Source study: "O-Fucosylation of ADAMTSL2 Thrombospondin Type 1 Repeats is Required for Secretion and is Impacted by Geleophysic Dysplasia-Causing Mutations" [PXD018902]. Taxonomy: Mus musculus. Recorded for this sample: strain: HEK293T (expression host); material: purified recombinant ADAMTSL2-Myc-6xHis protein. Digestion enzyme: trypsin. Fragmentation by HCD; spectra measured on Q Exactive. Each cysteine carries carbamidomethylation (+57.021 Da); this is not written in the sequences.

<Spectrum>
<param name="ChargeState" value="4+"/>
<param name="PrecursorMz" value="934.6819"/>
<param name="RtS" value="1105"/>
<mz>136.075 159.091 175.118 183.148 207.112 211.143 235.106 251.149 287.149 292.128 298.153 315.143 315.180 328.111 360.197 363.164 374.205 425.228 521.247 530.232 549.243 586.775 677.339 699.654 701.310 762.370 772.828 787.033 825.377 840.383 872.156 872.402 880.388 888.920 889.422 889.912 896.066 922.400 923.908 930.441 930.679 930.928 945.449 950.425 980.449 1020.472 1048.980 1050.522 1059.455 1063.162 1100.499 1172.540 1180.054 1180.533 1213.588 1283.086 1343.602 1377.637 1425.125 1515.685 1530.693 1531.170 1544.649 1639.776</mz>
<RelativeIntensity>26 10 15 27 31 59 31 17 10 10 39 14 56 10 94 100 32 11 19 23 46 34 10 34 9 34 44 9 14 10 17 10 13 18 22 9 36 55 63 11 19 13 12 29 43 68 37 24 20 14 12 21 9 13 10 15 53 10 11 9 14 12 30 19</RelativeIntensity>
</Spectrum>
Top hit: AYQWKPLYPDDYVHISSKPCDLHCSTVDGQR
Match probability: 0.99
PTMs: only the fixed ones
Formula: C165H243N45O51S2
Theoretical neutral mass: 3734.7246 Da
Matched intensity: 85%
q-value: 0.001
Measured neutral mass: 3734.698 Da
Stretches of unproven order: A1-Y2, P6-L7, P9-D10, Y12-V13, S17-K18, P19-D21, S25-D28, G29-Q30
Assignments:
Imm-Y 136.08
Imm-W 159.09
y1 175.12
int(PL-CO) 183.15
a2 207.11
int(PL) 211.14
b2 235.11
int(HI) 251.15
int(QW-CO) 287.15
int(YQ) 292.13
int(QW) 315.14
int(WK) 315.18
int(PDD) 328.11
y3 360.20
b3 363.16
int(PLY) 374.21
a4 521.25
y9++ 530.23
b4 549.24
y10++ 586.78
b5 677.34
y18+++ 699.65
int(PLYPDD) 701.31
y7 762.37
y13++ 772.83
y20+++ 787.03
y21+++ 825.38
y15++ 880.39
b14++ 888.92
b14++ 13C 889.42
y23+++ 896.07
y8 922.40
y16++ 923.91
b15++ 945.45
y24+++ 950.43
y17++ 980.45
y26+++ 1020.47
y18++ 1048.98
y9 1059.46
y27+++ 1063.16
y10 1172.54
y20++ 1180.05
y23++ 1343.60
b11 1377.64
y24++ 1425.13
y13 1544.65
b13 1639.78